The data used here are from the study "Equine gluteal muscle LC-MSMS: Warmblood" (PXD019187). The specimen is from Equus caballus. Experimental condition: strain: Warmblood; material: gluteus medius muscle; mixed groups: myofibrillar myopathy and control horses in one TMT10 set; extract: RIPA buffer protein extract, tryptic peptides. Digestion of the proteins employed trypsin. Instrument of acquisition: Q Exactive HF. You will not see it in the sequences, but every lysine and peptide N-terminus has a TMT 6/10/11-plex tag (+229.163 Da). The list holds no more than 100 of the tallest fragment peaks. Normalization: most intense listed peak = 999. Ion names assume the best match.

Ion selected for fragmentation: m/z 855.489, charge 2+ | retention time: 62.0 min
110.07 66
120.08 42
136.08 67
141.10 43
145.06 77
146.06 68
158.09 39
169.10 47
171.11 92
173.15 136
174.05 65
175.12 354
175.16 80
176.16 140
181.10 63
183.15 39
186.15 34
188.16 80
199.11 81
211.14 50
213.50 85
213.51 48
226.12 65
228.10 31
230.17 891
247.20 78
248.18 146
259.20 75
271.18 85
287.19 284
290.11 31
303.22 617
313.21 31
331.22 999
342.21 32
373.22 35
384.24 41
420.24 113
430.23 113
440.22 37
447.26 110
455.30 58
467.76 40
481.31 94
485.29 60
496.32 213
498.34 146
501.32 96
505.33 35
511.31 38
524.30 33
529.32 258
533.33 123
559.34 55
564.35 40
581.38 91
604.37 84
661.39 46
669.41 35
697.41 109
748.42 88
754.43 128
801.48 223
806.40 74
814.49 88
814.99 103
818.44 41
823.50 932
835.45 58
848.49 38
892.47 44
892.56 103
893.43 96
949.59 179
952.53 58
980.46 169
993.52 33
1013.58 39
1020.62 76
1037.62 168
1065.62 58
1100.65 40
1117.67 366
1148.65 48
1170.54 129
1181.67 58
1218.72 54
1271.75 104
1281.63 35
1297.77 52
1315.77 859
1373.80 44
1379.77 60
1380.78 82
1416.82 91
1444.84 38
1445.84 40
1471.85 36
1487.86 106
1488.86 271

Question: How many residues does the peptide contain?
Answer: 14 residues long.

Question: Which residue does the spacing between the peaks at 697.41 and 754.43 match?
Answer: The match is glycine (G): gap 57.02, residue mass 57.02.

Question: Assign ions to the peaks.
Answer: b1 331.22; precursor-CH4SO(2+) 823.50; whole tag 230.17; y13-CH4SO 1315.77; a1 303.22; y11-CH4SO 1117.67; y1 175.12; b3 529.32; y9-CH4SO 949.59; a9 1037.62; y4 498.34; b6 754.43; b5 697.41; y8-CH4SO 892.56; a3 501.32; y4-NH3 481.31; y5-CH4SO 581.38; y2-NH3 271.18; y13 13C 1380.78; y10-CH4SO 1020.62; int PAG 226.12; y13 1379.77; y11 1181.67; b9 1065.62; b8 952.53; y12-CH4SO 1218.72; b10-CH4SO 1148.65; y1-NH3 158.09; y9 1013.58; b3-H2O 511.31; a5 669.41

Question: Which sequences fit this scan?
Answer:
  TPTPAGPTIM[Oxidation]PLIR, 99%

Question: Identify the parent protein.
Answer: KH domain-containing RNA-binding protein QKI (QKI, Q5W9D6), residues 243 to 256; number of other genes with the same peptide: 1.

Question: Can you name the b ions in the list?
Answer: b1, b3, b5, b6, b8 and b9.